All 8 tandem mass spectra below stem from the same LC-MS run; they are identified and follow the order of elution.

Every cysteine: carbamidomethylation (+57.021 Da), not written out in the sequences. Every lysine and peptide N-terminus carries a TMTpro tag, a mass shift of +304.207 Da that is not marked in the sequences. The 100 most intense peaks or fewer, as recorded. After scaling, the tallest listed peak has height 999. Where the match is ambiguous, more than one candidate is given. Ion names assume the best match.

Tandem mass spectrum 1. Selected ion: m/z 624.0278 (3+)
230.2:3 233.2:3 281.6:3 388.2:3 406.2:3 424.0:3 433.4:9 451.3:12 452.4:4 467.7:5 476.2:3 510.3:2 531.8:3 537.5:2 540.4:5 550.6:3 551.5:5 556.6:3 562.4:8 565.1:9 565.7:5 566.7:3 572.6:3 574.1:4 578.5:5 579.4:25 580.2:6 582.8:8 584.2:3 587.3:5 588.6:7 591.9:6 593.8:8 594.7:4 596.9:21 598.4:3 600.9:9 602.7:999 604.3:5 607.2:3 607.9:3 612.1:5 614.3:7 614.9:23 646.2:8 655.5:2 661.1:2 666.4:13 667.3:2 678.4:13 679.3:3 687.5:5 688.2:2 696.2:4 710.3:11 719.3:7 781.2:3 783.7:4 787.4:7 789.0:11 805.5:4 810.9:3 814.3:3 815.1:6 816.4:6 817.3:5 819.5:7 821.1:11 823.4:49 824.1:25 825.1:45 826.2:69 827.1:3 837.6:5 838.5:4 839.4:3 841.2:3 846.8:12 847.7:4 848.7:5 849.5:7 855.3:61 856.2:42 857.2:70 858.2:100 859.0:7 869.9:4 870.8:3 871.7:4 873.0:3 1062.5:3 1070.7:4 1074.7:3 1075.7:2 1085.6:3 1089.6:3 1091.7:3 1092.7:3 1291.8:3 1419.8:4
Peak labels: 579.4 y2, 602.7 y7^2, 596.9 b7^2, 580.2 y2 M+1
Best candidate: M(ox)VDREQLVQK (prob. 0.90)
Modified residues: oxidation on M1; Source protein: 14-3-3 protein gamma (YWHAG, P61981); Species: Homo sapiens; Observed mass: 1869.062 Da

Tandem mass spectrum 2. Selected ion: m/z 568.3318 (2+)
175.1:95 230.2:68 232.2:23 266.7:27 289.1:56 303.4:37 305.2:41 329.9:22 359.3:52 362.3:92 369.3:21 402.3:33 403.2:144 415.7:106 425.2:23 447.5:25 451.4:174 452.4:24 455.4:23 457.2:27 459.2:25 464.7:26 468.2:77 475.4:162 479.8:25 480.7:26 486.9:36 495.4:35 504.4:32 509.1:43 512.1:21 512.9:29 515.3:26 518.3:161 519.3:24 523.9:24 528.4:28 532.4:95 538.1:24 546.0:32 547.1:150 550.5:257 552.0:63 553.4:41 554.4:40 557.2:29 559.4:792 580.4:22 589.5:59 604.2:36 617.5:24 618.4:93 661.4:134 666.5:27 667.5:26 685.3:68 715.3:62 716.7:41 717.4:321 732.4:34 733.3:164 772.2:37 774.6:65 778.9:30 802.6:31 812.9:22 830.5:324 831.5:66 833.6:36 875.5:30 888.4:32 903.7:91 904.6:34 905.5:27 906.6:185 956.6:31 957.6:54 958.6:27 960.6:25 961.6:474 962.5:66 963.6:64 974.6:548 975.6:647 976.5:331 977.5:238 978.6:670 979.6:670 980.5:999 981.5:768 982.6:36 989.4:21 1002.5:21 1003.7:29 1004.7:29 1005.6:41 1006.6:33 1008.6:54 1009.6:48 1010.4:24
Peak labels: 175.1 y1, 661.4 y6, 774.6 y7, 362.3 b1, 475.4 b2, 532.4 b3, 717.4 b5, 830.5 b6, 961.6 b7, 289.1 y2-NH3, 504.4 a3, 559.4 prec-H2O^2, 831.5 b6 M+1, 962.5 b7 M+1
Best candidate: GLGGQLMR (prob. 0.99)
Modified residues: only the fixed ones; Source protein: Tubulin-specific chaperone D (TBCD, Q9BTW9); Species: Homo sapiens; Observed mass: 1134.649 Da

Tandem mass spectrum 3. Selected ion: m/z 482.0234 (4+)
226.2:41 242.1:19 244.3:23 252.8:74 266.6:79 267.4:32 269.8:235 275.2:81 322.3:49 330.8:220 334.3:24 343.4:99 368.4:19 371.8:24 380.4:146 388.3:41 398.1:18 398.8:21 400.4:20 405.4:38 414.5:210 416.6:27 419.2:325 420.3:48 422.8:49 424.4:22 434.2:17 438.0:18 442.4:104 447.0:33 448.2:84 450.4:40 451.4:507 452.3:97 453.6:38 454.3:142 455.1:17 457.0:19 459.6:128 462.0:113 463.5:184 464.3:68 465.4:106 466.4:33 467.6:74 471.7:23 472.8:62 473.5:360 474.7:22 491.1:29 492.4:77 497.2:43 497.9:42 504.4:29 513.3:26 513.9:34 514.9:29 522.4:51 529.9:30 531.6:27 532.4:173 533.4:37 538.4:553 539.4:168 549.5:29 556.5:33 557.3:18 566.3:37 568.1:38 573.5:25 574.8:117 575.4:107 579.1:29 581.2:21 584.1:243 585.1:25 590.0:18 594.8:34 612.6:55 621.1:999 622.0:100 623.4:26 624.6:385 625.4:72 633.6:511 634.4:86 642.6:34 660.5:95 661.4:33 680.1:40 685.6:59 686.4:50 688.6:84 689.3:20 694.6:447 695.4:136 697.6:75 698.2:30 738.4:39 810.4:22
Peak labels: 451.4 y1, 538.4 y2, 269.8 y2^2, 343.4 y3^2, 584.1 y7^2, 633.6 y8^2, 465.4 y9^3, 419.2 b1, 532.4 b2, 660.5 b3, 621.1 b8^2, 694.6 b9^2, 688.6 y9-H2O^2, 420.3 b1 M+1, 452.3 y1 M+1, 533.4 b2 M+1, 539.4 y2 M+1, 661.4 b3 M+1
Best candidate: NIQVSHQEFSK (prob. 0.99)
Modified residues: only the fixed ones; Source protein: Programmed cell death 6-interacting protein (PDCD6IP, Q8WUM4); Species: Homo sapiens; Observed mass: 1924.064 Da

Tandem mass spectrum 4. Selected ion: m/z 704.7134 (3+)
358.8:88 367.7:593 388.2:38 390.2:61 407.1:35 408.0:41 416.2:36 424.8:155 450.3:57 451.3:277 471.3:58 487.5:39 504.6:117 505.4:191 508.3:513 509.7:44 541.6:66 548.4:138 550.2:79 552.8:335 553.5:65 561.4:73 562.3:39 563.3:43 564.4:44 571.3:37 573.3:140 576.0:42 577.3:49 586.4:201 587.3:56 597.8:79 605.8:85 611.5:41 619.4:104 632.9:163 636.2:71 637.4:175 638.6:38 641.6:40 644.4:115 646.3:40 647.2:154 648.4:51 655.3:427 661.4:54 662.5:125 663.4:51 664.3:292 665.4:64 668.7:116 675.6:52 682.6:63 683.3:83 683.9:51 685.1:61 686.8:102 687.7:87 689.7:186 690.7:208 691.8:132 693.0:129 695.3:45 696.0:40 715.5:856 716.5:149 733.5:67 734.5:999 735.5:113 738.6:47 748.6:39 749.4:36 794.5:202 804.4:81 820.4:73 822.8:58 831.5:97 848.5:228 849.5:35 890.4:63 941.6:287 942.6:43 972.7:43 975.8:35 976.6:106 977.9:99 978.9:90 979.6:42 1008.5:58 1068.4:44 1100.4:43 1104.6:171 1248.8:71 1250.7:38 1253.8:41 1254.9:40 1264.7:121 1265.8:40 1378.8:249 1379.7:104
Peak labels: 451.3 y1, 508.3 y2, 637.4 y3, 734.5 y4, 367.7 y4^2, 848.5 y5, 424.8 y5^2, 1008.5 y6, 586.4 y7^2, 804.4 y11^2, 505.4 b2, 715.5 b4, 941.6 b6, 471.3 b6^2, 1104.6 b7, 552.8 b7^2, 1264.7 b8, 632.9 b8^2, 1378.8 b9, 619.4 y3-H2O, 831.5 b12^2 or y5-NH3, 716.5 b4 M+1, 735.5 y4 M+1, 849.5 y5 M+1, 942.6 b6 M+1, 1265.8 b8 M+1, 1379.7 b9 M+1
Best candidate: SLPLPEYCNPEGK (prob. 0.99)
Modified residues: only the fixed ones; Source protein: Probable JmjC domain-containing histone demethylation protein 2C (JMJD1C, Q15652); Species: Homo sapiens; Observed mass: 2111.118 Da

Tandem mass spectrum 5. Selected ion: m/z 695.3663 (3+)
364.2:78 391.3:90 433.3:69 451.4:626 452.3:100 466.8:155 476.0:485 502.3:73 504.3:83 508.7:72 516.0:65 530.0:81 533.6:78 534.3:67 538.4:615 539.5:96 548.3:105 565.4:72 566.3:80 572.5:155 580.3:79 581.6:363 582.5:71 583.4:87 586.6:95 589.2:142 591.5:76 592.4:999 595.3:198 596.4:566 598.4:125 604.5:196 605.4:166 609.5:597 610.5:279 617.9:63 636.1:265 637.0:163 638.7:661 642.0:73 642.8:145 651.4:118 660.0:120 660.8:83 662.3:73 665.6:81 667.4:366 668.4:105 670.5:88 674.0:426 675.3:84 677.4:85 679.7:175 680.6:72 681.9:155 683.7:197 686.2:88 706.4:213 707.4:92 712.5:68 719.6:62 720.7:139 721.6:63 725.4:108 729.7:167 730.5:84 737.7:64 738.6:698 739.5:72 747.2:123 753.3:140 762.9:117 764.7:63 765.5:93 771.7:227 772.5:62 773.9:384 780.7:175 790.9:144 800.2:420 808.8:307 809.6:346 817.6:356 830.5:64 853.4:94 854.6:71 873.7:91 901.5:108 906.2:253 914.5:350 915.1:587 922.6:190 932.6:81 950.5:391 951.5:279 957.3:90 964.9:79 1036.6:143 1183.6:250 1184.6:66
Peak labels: 451.4 y1, 538.4 y2, 609.5 y3, 738.6 y4, 901.5 y5, 638.7 y8^2, 565.4 b2, 809.6 b4, 922.6 b5, 1036.6 b6, 1183.6 b7, 592.4 b7^2, 674.0 b8^2, 773.9 b10^2, 433.3 y1-H2O, 591.5 y3-H2O, 539.5 y2 M+1, 610.5 y3 M+1, 739.5 y4 M+1, 1184.6 b7 M+1
Best candidate: FIEDLNM(ox)YEASK (prob. 0.99)
Modified residues: oxidation on M7; Source protein: LIM domain-containing protein 1 (LIMD1, Q9UGP4); Species: Homo sapiens; Observed mass: 2083.077 Da

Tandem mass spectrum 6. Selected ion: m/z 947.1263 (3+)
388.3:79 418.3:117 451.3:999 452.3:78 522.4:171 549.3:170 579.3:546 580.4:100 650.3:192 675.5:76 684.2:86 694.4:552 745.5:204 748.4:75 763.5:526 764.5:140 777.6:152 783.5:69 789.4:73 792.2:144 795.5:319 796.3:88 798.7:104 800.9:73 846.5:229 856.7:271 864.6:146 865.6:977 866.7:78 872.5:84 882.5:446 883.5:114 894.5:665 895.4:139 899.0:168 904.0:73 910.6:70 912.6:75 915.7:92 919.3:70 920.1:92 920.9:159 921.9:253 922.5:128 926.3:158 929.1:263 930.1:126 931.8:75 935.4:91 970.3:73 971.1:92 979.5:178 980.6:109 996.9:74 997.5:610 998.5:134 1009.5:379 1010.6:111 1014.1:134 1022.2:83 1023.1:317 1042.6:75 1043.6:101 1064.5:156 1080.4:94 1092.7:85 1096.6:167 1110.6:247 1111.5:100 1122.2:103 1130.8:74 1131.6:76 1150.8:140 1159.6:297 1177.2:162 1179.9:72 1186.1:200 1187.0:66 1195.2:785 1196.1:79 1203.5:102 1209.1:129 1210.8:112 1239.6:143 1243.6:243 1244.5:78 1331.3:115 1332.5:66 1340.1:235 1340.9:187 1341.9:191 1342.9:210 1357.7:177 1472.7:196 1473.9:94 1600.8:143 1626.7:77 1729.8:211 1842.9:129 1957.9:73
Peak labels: 451.3 y1, 522.4 y2, 579.3 y3, 694.4 y4, 795.5 y5, 882.5 y6, 997.5 y7, 1110.6 y8, 1239.6 y9, 872.5 y13^2, 418.3 b1, 549.3 b2, 650.3 b3, 763.5 b4, 894.5 b5, 1009.5 b6, 1096.6 b7, 1243.6 b8, 1357.7 b9, 1472.7 b10, 1600.8 b11, 800.9 b11^2, 1729.8 b12, 865.6 b12^2, 1842.9 b13, 921.9 b13^2, 1957.9 b14, 1023.1 b15^2, 1159.6 b18^2, 1195.2 b19^2, 1092.7 y8-H2O, 675.5 y10-H2O^2, 745.5 b4-H2O, 1014.1 b15-H2O^2, 1064.5 b16-H2O^2, 1122.2 b17-H2O^2, 1186.1 b19-H2O^2, 979.5 b14^2 or y7-H2O, 452.3 y1 M+1, 580.4 y3 M+1, 764.5 b4 M+1, 796.3 y5 M+1, 883.5 y6 M+1, 895.4 b5 M+1, 998.5 y7 M+1, 1010.6 b6 M+1, 1111.5 y8 M+1, 1244.5 b8 M+1, 1473.9 b10 M+1
Best candidate: LMTIMDSM(ox)NDQELDSTDGAK (prob. 0.99)
Modified residues: oxidation on M8; Source protein: Signal recognition particle subunit SRP54 (SRP54, P61011); Species: Homo sapiens; Observed mass: 2838.357 Da

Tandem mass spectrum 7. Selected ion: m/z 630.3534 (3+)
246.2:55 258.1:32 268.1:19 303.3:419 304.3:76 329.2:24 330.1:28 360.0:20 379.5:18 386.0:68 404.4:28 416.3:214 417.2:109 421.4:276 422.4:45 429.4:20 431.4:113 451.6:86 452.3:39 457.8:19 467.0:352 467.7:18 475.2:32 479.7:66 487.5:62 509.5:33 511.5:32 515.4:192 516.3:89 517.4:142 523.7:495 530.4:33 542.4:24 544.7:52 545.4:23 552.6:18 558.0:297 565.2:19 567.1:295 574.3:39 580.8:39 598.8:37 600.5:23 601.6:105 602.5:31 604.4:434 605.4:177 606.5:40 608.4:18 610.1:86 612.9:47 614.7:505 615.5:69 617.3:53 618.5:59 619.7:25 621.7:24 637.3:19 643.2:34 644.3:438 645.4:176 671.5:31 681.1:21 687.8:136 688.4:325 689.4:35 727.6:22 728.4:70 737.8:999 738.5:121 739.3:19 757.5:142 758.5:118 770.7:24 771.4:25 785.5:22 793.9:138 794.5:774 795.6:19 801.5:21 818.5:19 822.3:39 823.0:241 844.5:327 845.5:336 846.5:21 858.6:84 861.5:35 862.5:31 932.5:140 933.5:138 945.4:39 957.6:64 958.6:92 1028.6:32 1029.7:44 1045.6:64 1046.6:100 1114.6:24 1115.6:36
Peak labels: 246.2 y2, 303.3 y3, 416.3 y4, 515.4 y5, 644.3 y6, 757.5 y7, 844.5 y8, 957.6 y9, 1028.6 y10, 604.4 b3, 861.5 b5, 431.4 b5^2, 932.5 b6, 467.0 b6^2, 1045.6 b7, 523.7 b7^2, 567.1 b8^2, 687.8 b10^2, 737.8 b11^2, 793.9 b12^2, 1114.6 b8-H2O, 558.0 b8-H2O^2, 614.7 b9-H2O^2, 516.3 y5 M+1, 605.4 b3 M+1, 645.4 y6 M+1
Best candidate: GLEPCAISIEVLGAR (prob. 0.99)
Modified residues: only the fixed ones; Source protein: 1-phosphatidylinositol 4,5-bisphosphate phosphodiesterase gamma-1 (PLCG1, P19174); Species: Homo sapiens; Observed mass: 1888.038 Da

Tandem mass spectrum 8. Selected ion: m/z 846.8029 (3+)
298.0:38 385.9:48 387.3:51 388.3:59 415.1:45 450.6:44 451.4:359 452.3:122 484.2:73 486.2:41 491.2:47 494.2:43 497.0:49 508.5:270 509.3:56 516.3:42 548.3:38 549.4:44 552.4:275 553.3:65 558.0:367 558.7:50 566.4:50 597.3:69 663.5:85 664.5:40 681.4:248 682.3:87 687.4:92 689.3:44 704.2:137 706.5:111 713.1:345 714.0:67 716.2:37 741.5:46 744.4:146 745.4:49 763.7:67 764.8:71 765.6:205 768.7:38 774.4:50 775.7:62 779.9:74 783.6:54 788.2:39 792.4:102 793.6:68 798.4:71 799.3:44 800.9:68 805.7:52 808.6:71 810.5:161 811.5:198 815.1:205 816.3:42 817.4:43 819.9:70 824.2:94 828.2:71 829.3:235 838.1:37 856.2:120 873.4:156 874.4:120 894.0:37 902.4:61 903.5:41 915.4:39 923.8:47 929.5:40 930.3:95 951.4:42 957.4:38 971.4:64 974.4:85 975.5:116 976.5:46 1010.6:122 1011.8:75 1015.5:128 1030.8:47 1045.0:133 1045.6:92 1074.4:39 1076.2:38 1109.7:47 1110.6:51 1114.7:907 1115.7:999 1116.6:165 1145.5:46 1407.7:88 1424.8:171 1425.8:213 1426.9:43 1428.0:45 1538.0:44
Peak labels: 451.4 y1, 552.4 y2, 681.4 y3, 810.5 y4, 1010.6 y6, 1109.7 y7, 1424.8 y10, 713.1 y10^2, 491.2 b2, 687.4 b4, 902.4 b6, 1015.5 b7, 508.5 b7^2, 1114.7 b8, 558.0 b8^2, 808.6 b13^2, 1045.0 b17^2, 663.5 y3-H2O, 792.4 y4-H2O, 1407.7 y10-NH3, 706.5 b11-H2O^2, 856.2 b14-H2O^2, 452.3 y1 M+1, 553.3 y2 M+1, 682.3 y3 M+1, 793.6 y4-H2O M+1, 903.5 b6 M+1, 1011.8 y6 M+1
Best candidate: GEPVTNLVPSMVSLEETK (prob. 0.99)
Modified residues: only the fixed ones; Source protein: Proteasome activator complex subunit 4 (PSME4, Q14997); Species: Homo sapiens; Observed mass: 2537.387 Da

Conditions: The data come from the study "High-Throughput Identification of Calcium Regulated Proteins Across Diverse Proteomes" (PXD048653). Biological source: Homo sapiens. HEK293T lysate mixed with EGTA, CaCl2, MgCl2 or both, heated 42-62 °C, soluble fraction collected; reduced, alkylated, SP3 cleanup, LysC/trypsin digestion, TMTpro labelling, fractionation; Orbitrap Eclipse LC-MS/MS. The sample was digested using trypsin. How were the spectra acquired? On Orbitrap Eclipse, using CID. Fragment tolerance: 0.5 m/z.